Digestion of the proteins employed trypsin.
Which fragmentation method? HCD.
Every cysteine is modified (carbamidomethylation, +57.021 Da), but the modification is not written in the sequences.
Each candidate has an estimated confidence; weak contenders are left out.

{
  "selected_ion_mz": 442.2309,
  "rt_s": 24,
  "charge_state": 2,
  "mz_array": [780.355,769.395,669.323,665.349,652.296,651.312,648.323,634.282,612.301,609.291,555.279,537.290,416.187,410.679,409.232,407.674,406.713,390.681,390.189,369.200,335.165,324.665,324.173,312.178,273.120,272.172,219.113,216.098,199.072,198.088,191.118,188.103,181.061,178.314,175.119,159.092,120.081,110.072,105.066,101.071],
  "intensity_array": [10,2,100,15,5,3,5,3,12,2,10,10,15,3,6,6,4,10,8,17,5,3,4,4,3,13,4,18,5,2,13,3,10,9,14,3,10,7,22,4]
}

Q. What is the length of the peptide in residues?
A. It has 7 residues.

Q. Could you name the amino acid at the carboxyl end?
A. The residue is arginine (R).

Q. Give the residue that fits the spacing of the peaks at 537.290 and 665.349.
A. A difference of 128.059 is observed; it matches glutamine (Q), residue mass 128.059.

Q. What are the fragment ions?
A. {"y5": 665.349, "y1": 175.119, "a2": 191.118, "y2": 272.172, "imm(F)": 120.081, "y4": 537.290, "imm(H)": 110.072, "y3": 409.232, "y5-NH3": 648.323, "imm(Q)": 101.071, "y6++": 406.713, "b2": 219.113, "y5-NH3++": 324.665}

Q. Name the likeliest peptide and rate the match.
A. AFQQHPR (prob. 0.99)

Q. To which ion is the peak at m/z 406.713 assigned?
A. m/z: 406.713 | Ion: y6++ | Description: the last 6 residues (FQQHPR), charge 2+

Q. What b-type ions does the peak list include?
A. b2.